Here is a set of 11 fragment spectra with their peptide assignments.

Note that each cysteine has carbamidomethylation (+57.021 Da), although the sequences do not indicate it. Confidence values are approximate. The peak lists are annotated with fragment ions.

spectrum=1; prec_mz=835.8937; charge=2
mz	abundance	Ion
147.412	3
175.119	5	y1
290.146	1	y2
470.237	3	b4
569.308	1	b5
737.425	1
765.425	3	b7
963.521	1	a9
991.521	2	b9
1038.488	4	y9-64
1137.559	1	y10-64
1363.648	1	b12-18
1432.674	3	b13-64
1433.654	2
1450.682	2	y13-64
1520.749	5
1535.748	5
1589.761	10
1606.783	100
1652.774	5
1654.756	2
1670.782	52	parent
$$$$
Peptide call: RSPEVPVPEM(+15.99)NEDR
Assignment confidence: good, 90%
Elemental formula: C68H111N21O26S; Protein's organism: Trichoplusia ni; Residues whose order the peaks leave open: R1-E4, P6-V7, P8-E9, M10-E12

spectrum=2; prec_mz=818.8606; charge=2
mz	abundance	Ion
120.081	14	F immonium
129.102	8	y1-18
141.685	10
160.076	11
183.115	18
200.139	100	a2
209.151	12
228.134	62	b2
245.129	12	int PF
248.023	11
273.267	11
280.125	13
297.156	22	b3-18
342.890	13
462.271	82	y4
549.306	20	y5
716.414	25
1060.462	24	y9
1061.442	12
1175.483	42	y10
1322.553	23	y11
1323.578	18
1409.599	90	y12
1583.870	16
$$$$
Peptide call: NLSFDGCYMSPFAK
Assignment confidence: good, 90%
Elemental formula: C73H105N17O22S2; Residues whose order the peaks leave open: N1-L2, G6-M9, P11-K14

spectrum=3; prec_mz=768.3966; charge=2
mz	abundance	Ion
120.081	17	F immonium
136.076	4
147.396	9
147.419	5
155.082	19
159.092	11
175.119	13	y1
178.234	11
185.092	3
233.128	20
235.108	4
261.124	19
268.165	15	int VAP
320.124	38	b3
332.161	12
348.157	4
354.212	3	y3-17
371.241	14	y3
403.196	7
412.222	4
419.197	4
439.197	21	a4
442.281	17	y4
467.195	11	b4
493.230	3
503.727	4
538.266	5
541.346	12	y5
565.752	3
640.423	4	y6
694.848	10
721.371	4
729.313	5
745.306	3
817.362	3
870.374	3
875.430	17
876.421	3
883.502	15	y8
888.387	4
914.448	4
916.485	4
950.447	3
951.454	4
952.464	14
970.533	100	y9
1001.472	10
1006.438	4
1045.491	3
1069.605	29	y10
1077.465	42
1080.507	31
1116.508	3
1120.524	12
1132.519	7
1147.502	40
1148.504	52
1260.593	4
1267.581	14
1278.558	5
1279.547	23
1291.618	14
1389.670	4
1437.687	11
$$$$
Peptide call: FGDFVSDQVVAPVR
Assignment confidence: firm, 99%
Elemental formula: C70H106N18O21; Residues whose order the peaks leave open: F1-D3, D7-Q8, P12-V13

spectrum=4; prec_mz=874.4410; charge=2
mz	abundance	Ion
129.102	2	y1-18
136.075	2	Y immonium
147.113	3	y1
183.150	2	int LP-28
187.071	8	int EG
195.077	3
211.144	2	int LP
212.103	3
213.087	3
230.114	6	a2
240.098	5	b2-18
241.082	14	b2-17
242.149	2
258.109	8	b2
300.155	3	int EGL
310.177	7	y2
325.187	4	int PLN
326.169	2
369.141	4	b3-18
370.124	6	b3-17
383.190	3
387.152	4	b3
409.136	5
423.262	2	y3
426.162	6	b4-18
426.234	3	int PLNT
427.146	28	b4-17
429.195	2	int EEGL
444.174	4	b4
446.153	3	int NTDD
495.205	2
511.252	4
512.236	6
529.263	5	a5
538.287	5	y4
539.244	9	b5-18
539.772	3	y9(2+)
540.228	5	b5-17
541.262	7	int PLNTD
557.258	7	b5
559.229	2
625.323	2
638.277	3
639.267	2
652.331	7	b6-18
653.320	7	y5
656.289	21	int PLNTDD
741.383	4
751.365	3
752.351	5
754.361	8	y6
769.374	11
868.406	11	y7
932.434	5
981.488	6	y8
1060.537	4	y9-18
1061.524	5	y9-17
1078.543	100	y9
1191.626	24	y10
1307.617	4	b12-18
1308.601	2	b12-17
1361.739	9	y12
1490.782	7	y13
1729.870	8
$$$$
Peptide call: QEEGLLPLNTDDIYK
Assignment confidence: firm, 99%
Elemental formula: C77H122N18O28; Protein's organism: Trichoplusia ni; Residues whose order the peaks leave open: Q1-E2

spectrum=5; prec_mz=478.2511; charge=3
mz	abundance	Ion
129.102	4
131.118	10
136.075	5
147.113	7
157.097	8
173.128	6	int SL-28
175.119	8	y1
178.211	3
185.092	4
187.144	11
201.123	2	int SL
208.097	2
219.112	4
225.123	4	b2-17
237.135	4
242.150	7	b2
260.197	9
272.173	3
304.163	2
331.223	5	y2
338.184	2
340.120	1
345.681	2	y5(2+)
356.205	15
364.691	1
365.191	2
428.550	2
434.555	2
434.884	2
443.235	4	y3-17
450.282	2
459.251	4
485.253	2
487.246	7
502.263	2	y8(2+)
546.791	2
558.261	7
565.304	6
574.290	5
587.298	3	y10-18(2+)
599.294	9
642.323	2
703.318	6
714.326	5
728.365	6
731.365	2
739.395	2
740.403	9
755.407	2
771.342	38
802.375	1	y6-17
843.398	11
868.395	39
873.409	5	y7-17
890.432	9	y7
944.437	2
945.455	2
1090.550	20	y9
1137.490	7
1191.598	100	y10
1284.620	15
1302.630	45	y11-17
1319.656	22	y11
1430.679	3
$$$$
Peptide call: LQTSLAEETERR
Assignment confidence: firm, 99%
Elemental formula: C58H101N19O23; Protein's organism: Trichoplusia ni; Residues whose order the peaks leave open: A6-E7, E8-E10

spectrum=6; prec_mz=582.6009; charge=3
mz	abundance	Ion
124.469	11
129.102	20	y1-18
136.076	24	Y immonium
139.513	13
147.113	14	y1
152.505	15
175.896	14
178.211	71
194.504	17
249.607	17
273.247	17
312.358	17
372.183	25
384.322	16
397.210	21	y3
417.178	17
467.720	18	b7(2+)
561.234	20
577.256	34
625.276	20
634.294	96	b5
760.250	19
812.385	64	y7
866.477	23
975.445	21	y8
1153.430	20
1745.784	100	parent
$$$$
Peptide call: RSEFNHYEGQTYSK
Assignment confidence: good, 90%
Elemental formula: C76H108N22O26; Protein's organism: Trichoplusia ni; Residues whose order the peaks leave open: R1-N5, E8-T11, Y12-S13

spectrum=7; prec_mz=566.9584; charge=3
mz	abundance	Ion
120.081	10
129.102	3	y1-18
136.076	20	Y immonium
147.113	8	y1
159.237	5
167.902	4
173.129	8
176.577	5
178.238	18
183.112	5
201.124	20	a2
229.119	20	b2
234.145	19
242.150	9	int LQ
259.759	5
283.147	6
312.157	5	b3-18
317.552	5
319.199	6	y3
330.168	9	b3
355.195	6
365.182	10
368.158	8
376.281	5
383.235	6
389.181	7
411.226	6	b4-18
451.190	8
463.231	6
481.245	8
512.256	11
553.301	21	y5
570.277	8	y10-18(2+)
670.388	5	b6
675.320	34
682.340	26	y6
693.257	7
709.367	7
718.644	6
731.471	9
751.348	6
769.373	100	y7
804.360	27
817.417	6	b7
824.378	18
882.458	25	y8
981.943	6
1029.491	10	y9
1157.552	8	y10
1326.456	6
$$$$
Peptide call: LDTVLQM(+15.99)LSEYAATK
Assignment confidence: firm, 99%
Elemental formula: C74H123N17O26S; Protein's organism: Trichoplusia ni; Residues whose order the peaks leave open: L1-D2, V4-L5, Y11-A12, A13-T14

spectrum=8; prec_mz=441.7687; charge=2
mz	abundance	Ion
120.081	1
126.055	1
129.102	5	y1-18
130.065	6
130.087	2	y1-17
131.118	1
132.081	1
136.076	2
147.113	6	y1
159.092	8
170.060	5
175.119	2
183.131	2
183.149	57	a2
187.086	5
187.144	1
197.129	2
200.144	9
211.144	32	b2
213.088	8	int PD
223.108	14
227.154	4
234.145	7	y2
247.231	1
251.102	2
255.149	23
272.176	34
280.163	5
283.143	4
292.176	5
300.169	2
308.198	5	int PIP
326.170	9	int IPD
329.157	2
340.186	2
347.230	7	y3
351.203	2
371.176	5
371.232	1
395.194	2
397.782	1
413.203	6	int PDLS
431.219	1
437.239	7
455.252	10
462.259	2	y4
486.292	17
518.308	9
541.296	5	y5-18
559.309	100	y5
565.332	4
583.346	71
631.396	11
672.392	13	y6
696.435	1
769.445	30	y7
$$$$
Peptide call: LPIPDLSK
Assignment confidence: firm, 99%
Elemental formula: C41H71N9O12; Residues whose order the peaks leave open: none

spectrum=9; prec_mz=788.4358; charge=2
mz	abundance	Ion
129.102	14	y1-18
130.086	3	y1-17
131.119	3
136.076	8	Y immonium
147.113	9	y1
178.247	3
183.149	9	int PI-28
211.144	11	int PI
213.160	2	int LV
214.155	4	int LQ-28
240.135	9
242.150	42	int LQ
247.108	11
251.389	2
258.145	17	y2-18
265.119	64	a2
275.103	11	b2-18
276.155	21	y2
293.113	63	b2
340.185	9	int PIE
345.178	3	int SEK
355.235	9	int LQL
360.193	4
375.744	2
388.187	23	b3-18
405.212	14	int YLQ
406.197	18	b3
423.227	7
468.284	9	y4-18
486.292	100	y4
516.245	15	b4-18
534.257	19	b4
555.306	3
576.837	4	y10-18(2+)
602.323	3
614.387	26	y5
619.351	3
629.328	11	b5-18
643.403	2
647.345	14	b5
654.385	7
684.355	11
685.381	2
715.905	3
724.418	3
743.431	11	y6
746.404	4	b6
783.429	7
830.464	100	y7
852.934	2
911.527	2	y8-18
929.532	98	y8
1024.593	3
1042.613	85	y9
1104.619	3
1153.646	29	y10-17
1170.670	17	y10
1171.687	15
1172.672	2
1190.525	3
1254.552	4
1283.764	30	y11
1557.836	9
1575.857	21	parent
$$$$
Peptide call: EYLQLVSEKPIEK
Assignment confidence: firm, 99%
Elemental formula: C72H118N16O23; Protein's organism: Trichoplusia ni; Residues whose order the peaks leave open: E1-Y2, P10-I11

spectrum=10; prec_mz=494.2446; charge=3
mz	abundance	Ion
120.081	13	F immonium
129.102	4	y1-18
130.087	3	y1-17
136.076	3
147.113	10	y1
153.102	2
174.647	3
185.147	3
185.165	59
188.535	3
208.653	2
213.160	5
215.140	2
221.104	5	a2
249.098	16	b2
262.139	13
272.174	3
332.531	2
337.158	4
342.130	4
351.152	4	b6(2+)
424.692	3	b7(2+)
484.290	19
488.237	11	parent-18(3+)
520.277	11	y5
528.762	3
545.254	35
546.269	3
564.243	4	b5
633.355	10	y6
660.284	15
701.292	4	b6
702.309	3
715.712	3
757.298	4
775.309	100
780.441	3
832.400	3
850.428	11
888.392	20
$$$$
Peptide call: (-17.03)-QHLSDHFLSAQSK
Assignment confidence: firm, 99%
Elemental formula: C65H97N19O21; Protein's organism: Trichoplusia ni; Residues whose order the peaks leave open: Q1-H2, L3-D5, S9-S12

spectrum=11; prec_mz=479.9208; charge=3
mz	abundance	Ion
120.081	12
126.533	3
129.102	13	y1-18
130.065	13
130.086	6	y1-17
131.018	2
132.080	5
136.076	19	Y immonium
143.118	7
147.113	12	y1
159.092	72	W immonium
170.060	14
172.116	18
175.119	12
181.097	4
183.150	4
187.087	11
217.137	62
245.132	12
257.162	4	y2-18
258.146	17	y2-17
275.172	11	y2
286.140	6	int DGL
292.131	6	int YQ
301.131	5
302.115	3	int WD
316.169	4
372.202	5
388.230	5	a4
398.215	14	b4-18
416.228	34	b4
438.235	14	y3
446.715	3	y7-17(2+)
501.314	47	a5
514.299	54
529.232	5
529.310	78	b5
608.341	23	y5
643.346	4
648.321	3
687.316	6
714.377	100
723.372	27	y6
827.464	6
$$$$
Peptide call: RSATLWDGLYQK
Assignment confidence: firm, 99%
Elemental formula: C65H100N18O19; Residues whose order the peaks leave open: R1-T4, G8-L9

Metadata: Organisms in this study: Spodoptera frugiperda and Trichoplusia ni. enzyme=trypsin. Note that fragments of known charge are reported as if singly charged.